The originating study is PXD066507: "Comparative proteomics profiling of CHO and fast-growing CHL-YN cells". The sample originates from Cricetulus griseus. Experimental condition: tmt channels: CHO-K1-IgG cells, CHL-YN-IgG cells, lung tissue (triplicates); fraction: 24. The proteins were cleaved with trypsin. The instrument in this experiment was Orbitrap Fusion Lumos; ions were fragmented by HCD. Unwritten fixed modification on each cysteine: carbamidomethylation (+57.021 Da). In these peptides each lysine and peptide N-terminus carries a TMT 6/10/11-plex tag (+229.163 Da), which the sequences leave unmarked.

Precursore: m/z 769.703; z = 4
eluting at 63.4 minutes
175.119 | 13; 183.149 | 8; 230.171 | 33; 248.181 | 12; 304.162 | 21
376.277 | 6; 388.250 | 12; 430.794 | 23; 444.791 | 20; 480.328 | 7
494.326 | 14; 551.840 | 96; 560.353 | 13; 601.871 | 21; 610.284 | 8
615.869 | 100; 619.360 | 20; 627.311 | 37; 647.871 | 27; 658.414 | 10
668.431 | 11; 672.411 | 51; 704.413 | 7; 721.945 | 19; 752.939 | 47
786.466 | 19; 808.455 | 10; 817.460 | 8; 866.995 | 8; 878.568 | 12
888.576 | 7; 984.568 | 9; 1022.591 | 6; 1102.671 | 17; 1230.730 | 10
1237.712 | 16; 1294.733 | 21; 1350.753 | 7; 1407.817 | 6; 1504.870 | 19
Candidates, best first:
  KMGLVDQLVEPLGPGVKPPEER, probability 99%
Modifications: only the fixed ones | Elemental formula: C130[13C]12H238N31[15N]3O38S | Monoisotopic mass: 3074.7771 Da | Bonds covered: 15 of 21 | Protein's organism: Cricetulus griseus | Order not shown by the fragments: K1-G3, P14-V16, P18-E20
Annotation: 615.869: b7^2, 551.840: b6^2, 672.411: b8^2, 752.939: y12^2, 627.311: y5, 230.171: intact tag, 647.871: y10^2, 304.162: y2, 1294.733: y10, 444.791: b4^2, 619.360: y9^2, 721.945: b9^2, 1504.870: y12, 786.466: b10^2, 1102.671: b6, 1237.712: y9, 494.326: b5^2, 175.119: y1, 388.250: b3^2, 808.455: y13-H2O^2, 1230.730: b7, 984.568: y6, 817.460: y13^2, 866.995: y14^2, 610.284: y5-NH3, 704.413: y11^2, 888.576: b4, 1407.817: y11